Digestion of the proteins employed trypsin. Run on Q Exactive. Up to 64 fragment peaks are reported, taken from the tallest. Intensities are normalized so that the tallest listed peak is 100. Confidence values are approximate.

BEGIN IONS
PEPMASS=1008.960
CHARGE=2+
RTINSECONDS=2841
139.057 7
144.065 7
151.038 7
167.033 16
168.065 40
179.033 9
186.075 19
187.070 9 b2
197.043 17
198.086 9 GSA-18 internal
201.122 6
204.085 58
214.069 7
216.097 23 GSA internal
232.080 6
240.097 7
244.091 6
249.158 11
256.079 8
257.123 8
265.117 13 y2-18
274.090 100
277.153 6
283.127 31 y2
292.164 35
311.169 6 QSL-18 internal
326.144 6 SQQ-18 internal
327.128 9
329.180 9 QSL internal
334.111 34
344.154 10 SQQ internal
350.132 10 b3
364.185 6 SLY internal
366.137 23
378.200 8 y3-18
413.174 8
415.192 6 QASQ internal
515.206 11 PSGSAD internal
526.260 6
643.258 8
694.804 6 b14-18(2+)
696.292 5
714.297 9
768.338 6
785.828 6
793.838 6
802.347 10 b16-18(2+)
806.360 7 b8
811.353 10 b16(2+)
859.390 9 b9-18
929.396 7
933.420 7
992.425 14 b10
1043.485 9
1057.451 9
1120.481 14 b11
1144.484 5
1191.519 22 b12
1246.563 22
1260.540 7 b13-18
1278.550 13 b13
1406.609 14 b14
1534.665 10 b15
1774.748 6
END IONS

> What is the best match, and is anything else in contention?
GEYKPSGSADQASQQSLYT [0.99]